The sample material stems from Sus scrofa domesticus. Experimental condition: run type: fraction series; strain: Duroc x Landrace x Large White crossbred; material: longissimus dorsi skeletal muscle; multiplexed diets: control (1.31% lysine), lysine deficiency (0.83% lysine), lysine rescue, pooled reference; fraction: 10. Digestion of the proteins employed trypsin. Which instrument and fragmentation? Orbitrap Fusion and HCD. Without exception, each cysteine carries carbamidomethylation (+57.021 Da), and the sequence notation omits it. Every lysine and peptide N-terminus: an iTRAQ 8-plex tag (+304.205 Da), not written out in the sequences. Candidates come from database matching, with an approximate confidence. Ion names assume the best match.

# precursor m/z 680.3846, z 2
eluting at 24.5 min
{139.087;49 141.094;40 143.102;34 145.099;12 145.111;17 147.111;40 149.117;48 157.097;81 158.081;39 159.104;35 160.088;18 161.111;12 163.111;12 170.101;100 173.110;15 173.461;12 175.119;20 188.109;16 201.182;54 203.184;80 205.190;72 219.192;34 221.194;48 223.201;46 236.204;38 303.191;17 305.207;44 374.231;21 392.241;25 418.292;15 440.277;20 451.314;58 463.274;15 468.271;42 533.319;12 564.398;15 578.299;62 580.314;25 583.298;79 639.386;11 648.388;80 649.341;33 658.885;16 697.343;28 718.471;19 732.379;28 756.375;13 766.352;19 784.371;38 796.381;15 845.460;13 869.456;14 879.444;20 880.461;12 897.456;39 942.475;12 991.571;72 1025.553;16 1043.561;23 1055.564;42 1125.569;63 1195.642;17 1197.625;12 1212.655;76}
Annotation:
* 392.241 = b1
* 451.314 = y1
* 463.274 = b2
* 564.398 = y2
* 578.299 = b3
* 648.388 = precursor-CH4SO(2+)
* 649.341 = b4
* 718.471 = y4-CH4SO
* 732.379 = b5-CH4SO
* 796.381 = b5
* 845.460 = b6-CH4SO
* 880.461 = y5-NH3
Match: SADAM(ox)LK
Estimated probability: 0.90
Alternative assignments: none
Elemental formula: C44[13C]14H102N14[15N]2O18S | Error: -10.5 ppm | Intensity explained: 17% | Observed mass: 1358.755 Da | Specificity: one end was not made by the enzyme | Order not fixed by the main ion series: none